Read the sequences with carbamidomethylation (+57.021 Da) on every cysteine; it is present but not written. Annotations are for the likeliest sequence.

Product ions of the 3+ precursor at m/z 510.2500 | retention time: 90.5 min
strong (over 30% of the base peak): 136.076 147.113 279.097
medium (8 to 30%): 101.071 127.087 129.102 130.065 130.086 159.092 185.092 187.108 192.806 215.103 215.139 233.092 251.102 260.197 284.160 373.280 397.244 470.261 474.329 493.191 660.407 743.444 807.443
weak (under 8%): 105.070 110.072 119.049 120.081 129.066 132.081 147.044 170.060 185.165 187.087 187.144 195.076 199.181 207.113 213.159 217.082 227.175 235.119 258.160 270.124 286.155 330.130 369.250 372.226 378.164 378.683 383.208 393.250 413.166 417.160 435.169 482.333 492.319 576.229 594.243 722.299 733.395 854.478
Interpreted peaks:
- immonium Q, 101.071
- y1-H2O, 129.102
- y1-NH3, 130.086
- immonium Y, 136.076
- y1, 147.113
- immonium W, 159.092
- int DV-CO, 187.108
- y3++, 187.144
- int IL-CO, 199.181
- int DV, 215.103
- int TI, 215.139
- int DT, 217.082
- int IL, 227.175
- a2, 251.102
- y2, 260.197
- b2, 279.097
- int DVD, 330.130
- y3, 373.280
- b3, 378.164
- int M(ox)WT-H2O, 417.160
- int M(ox)WT, 435.169
- y4, 474.329
- b4, 493.191
- b5-H2O, 576.229
- b5, 594.243
- y5, 660.407
- b6, 722.299
- y6-CH4SO, 743.444
- y6, 807.443
Top hit: YDVDTQM(ox)WTILK (99%)
Modified residues: oxidation on M7; Chemical formula: C69H105N15O22S; Cleavages seen: 10 of 11; Measured neutral mass: 1527.728 Da; Order taken from the database: Y1-D2

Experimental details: The sample material stems from Homo sapiens. Recorded for this sample: extract: depleted plasma, basic reversed-phase peptide fraction; fraction: 2. Proteins were subjected to digestion with trypsin. The peptide ions were fragmented by HCD.